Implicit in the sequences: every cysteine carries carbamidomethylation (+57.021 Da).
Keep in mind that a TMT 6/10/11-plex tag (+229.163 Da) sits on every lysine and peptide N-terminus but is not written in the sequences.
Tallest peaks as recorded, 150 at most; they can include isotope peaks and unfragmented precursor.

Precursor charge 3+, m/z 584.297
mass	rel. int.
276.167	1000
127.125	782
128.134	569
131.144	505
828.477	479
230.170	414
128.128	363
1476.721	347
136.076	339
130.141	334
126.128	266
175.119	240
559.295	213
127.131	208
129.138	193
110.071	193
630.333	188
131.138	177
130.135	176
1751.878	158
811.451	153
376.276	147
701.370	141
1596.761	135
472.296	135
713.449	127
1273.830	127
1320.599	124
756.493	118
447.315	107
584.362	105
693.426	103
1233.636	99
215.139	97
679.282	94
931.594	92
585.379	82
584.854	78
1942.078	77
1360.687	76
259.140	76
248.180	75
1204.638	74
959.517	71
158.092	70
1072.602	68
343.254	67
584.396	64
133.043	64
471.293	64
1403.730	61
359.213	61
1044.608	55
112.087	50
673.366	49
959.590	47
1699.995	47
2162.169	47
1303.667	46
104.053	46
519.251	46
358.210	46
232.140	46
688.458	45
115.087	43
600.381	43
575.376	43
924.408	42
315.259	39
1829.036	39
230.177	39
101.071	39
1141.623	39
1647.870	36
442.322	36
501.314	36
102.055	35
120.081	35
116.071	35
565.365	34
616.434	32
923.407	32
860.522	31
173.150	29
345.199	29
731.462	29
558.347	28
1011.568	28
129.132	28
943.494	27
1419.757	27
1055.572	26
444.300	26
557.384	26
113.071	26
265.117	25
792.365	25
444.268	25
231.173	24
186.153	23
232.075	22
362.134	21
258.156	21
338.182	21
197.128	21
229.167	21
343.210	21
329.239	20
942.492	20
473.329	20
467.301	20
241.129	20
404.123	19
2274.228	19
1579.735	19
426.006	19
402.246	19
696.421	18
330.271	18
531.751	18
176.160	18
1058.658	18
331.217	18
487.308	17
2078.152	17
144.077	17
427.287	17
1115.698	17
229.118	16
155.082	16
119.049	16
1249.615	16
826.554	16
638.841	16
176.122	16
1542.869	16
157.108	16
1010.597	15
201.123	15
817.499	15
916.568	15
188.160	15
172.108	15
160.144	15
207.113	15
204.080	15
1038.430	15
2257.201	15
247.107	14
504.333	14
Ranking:
#1 IVRDDMLCAGN[Deamidated]TR - 0.99
Molecular formula: C68[13C]4H124N21[15N]O24S2
Theoretical neutral mass: 1749.8705 Da
Explained intensity: 56%
Cleavages seen: 11 of 12
Observed mass: 1749.869 Da
Order taken from the database: R3-D4
What each peak is: 175.119: y1, 276.167: y2, 519.251: y5, 679.282: y6, 792.365: y7, 923.407: y8, 1038.430: y9, 343.254: b1, 442.322: b2, 713.449: b4, 828.477: b5, 959.517: b6, 1072.602: b7, 1303.667: b9, 1360.687: b10, 157.108: y1-H2O, 158.092: y1-NH3, 258.156: y2-H2O, 259.140: y2-NH3, 696.421: b4-NH3, 811.451: b5-NH3, 942.492: b6-NH3, 1055.572: b7-NH3, 315.259: a1, 1044.608: a7, 404.123: int. CAGN[Deamidated], 104.053: immonium M, 112.087: immonium R-NH3, 133.043: immonium C(cam), 230.170: intact tag, 126.128: tag reporter, 127.125: tag reporter, 127.131: tag reporter, 128.128: tag reporter, 128.134: tag reporter, 129.132: tag reporter, 129.138: tag reporter, 130.135: tag reporter, 130.141: tag reporter, 131.138: tag reporter, 131.144: tag reporter, 176.122: y1 isotope, 231.173: intact tag isotope

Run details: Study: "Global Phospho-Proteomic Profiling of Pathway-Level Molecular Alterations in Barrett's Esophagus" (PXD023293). Species sampled: Homo sapiens. The sample: material: esophageal biopsy; multiplexed: Barrett's esophagus, paired adjacent normal and non-Barrett's control biopsies. Proteolysis: trypsin. Instrument = Q Exactive HF-X. Processing: isotope clusters collapsed and converted to charge 1; other peaks left as measured.